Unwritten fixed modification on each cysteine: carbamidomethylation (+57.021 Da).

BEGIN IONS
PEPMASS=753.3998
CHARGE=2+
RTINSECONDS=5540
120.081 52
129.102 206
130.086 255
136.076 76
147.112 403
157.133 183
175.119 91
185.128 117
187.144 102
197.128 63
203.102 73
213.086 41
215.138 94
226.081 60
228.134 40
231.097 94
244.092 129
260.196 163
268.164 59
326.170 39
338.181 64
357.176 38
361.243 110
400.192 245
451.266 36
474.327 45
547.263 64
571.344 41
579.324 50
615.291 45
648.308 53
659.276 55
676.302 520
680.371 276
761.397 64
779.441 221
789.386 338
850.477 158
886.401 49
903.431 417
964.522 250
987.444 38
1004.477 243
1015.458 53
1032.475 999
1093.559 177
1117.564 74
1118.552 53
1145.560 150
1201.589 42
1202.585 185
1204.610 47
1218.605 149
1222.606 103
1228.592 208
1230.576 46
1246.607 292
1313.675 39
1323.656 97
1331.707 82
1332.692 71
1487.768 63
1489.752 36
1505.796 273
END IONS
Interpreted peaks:
147.112	y1
260.196	y2
361.243	y3
474.327	y4
400.192	b3
547.263	b4
676.302	b5
789.386	b6
903.431	b7
1032.475	b8
1145.560	b9
1246.607	b10
129.102	y1-18
130.086	y1-17
1204.610	y10-17
659.276	b5-17
886.401	b7-17
1228.592	b10-18
615.291	b10-17(2+)
648.308	a5
761.397	a6
1004.477	a8
1117.564	a9
1218.605	a10
1505.796	parent
187.144	int(LT-28)
197.128	int(LT-18)
215.138	int(LT)
228.134	int(IN)
244.092	int(QD)
357.176	int(EIN)
120.081	imm F
Match: RQDFEINELTIK
Confidence: almost certain, 99%
Modifications: none
Theoretical neutral mass: 1504.7886 Da
Neutral mass: 1504.785 Da
Order not fixed by the main ion series: R1-D3

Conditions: Sample from Schistosoma mansoni. Protease used: trypsin.